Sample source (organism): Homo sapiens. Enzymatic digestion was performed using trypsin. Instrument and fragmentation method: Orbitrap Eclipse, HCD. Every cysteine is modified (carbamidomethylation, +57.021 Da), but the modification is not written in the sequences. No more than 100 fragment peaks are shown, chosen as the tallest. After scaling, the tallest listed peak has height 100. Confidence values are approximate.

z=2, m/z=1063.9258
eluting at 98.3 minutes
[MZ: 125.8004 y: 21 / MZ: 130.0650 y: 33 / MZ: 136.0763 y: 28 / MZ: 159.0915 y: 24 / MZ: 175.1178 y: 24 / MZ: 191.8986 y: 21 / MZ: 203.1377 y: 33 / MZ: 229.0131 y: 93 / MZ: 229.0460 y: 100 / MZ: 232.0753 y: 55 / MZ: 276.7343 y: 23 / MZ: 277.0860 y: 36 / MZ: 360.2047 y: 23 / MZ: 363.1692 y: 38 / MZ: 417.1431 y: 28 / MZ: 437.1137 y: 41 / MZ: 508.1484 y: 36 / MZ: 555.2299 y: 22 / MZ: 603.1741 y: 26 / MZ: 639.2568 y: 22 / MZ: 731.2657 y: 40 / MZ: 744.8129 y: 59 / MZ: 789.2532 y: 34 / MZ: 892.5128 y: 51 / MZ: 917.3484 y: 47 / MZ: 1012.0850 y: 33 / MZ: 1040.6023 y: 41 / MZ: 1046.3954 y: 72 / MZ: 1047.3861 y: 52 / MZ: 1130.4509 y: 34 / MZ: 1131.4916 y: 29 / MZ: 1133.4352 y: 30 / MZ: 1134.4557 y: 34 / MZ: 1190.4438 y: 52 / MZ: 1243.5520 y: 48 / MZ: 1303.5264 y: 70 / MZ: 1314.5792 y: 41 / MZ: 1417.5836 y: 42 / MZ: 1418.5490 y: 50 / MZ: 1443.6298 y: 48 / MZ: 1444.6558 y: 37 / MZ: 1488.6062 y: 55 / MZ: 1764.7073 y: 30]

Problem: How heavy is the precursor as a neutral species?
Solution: Evaluating 2 × (m/z − 1.00728) gives 2125.837 Da.

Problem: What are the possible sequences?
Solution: KPDCDDWESGLNAM(+15.99)ECAL (very strong, 99%)

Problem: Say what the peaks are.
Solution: y2 = 203.1377, y3 = 363.1692, y5 = 639.2568, b6 = 731.2657, b7 = 917.3484, b8 = 1046.3954, b9 = 1133.4352, b10 = 1190.4438, b11 = 1303.5264, b12 = 1417.5836, b13 = 1488.6062, b13++ = 744.8129, b15 = 1764.7073, internal DDW = 417.1431, internal M(+15.99)EC = 437.1137, internal PDCDD = 603.1741, internal PDCDDW = 789.2532, W immonium = 159.0915